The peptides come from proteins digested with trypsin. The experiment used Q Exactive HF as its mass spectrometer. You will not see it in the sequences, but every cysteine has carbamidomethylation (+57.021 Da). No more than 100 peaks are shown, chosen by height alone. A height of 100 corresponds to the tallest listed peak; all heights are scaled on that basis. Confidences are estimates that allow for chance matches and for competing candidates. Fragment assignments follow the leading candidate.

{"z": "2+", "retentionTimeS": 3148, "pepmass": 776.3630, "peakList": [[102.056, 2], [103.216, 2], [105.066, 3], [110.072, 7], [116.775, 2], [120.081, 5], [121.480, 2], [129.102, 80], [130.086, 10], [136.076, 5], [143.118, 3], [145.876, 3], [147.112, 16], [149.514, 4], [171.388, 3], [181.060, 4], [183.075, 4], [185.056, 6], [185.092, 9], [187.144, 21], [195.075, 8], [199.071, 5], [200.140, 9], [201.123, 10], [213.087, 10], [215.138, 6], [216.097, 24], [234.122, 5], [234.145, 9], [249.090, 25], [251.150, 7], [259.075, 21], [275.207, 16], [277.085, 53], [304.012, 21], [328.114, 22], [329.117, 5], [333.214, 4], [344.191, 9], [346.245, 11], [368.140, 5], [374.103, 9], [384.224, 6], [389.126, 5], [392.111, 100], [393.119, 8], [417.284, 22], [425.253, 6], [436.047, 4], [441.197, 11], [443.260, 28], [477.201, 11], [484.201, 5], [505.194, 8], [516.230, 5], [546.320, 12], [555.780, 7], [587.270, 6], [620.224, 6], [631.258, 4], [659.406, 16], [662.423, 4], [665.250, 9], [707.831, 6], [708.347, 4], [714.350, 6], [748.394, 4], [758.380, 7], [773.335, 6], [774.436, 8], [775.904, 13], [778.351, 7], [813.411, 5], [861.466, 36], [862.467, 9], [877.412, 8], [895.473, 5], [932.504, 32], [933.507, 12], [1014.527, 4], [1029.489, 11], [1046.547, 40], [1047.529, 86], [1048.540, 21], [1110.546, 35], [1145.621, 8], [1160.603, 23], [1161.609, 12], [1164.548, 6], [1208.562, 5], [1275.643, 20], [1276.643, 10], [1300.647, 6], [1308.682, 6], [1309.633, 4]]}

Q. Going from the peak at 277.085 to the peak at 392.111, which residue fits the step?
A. That is a gap of 115.026, so it matches aspartate (D) (residue mass 115.027).

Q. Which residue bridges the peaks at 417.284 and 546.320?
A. The difference is 129.036, which corresponds to glutamate (E), residue mass 129.043.

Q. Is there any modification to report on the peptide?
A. Yes. To be listed: oxidation on M1 and deamidation on N5.

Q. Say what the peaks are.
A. y1 +K = 147.112, y2 +K = 275.207, y3 +A = 346.245, y4 +A = 417.284, y5 +E = 546.320, y6 +I = 659.406, y7 +D = 774.436, y8 +S = 861.466, y9 +A = 932.504, y10 +N(deam) = 1047.529, y11 +L = 1160.603, y12 +D = 1275.643, b2 +M(ox)E = 277.085, b3 +D = 392.111, b4 +L = 505.194, b5 +N(deam) = 620.224, y1-H2O = 129.102, y1-NH3 = 130.086, b2-CH4SO = 213.087, b2-H2O = 259.075, b3-CH4SO = 328.114, b3-H2O = 374.103, b4-CH4SO = 441.197, a2 = 249.090, a4 = 477.201, int(AK) = 200.140, int(N(deam)ASD) = 389.126, imm(E) = 102.056, b3-CH4SO isotope = 329.117, y8 isotope = 862.467, y9 isotope = 933.507, y10 isotope = 1048.540, y11 isotope = 1161.609, y12 isotope = 1276.643

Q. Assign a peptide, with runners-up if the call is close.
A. M(ox)EDLN(deam)ASDIEAAKK (99%)

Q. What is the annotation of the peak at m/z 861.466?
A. The peak at m/z 861.466 is y8: the last 8 residues (SDIEAAKK), charge 1+.

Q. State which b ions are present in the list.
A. b2, b3, b4 and b5.

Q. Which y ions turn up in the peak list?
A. y1, y2, y3, y4, y5, y6, y7, y8, y9, y10, y11 and y12.

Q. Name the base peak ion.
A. That peak, m/z 392.111, is b3: the first 3 residues (MED), charge 1+.